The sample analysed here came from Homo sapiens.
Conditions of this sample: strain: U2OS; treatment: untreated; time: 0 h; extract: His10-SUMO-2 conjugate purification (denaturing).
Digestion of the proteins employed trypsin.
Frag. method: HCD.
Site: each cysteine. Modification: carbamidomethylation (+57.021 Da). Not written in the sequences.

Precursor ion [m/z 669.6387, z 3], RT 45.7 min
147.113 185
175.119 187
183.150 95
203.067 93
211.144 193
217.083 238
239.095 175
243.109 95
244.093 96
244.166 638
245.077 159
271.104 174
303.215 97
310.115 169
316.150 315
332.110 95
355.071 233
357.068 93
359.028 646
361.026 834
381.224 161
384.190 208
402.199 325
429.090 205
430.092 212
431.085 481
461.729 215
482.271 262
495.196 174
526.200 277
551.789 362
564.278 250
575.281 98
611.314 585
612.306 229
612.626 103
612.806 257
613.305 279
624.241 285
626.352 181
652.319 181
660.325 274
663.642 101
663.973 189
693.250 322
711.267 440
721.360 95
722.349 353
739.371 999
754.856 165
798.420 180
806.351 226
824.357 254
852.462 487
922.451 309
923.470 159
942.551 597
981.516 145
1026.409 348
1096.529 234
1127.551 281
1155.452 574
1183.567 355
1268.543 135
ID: (carb)-EHGQESLSDELQETHPK
Confidence: 99%
Next best: none
Precursor mass error: -1.7 ppm
Bond coverage: 14 of 16
Protein: Zinc finger protein 691 (ZNF691, Q5VV52)
Organism: Homo sapiens
Order not shown by the fragments: E1-H2, G3-Q4
Ion assignments: 147.11 y1+, 244.17 y2+, 381.22 y3+, 482.27 y4+, 611.31 y5+, 739.37 y6+, 852.46 y7+, 981.52 y8+, 1096.53 y9+, 1183.57 y10+, 310.12 b2+, 495.20 b4+, 624.24 b5+, 711.27 b6+, 824.36 b7+, 1026.41 b9+, 1155.45 b10+, 1268.54 b11+, 721.36 y6-H2O+, 722.35 y6-NH3+, 239.10 b4-H2O++, 693.25 b6-H2O+, 806.35 b7-H2O+, 663.64 precursor-H2O+++, 663.97 precursor-NH3+++, 203.07 internal SD, 217.08 internal ES, 245.08 internal DE, 316.15 internal LSD, 332.11 internal SDE